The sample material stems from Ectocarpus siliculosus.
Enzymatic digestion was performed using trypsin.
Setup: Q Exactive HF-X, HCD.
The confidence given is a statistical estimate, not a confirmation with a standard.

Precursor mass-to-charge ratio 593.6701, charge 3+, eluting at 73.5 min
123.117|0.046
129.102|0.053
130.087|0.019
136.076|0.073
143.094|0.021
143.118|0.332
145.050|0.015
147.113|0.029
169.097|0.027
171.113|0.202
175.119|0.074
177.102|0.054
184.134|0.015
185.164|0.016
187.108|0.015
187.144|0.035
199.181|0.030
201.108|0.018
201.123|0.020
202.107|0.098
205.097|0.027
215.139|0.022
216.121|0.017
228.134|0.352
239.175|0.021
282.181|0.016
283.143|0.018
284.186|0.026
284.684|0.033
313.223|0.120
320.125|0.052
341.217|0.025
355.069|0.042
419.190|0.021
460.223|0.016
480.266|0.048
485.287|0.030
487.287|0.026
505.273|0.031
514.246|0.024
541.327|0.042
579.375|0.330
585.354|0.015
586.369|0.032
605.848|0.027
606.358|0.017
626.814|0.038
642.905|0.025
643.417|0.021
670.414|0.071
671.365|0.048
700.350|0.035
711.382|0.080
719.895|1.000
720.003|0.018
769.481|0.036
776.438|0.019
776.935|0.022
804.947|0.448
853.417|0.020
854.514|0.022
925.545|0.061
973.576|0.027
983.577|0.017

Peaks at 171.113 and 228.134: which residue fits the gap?
A residue mass of 57.021, that of glycine (G), matches the observed gap of 57.021.

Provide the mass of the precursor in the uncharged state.
Computed: 1777.988 Da. Method: (m/z − 1.00728) × 3.

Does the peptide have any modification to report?
Modifications to report: none.

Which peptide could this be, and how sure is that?
AVGLPMERPLELLNAR
Probability correct: 99%
Alternatives: none close

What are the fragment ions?
175.119 y1, 586.369 y5, 925.545 y8, 541.327 y9++, 605.848 y10++, 671.365 y11++, 719.895 y12++, 776.438 y13++, 804.947 y14++, 171.113 b2, 228.134 b3, 341.217 b4, 711.382 y12-NH3++, 143.118 a2, 313.223 a4, 514.246 internal PMER, 776.935 y13++ iso1
Further peaks fit a co-eluting peptide: GFDVVPAIIEK, charge 2, m/z 594.34; its peaks: 147.113 y1, 205.097 b2, 320.125 b3, 419.190 b4, 670.414 y6, 769.481 y7, 983.577 y9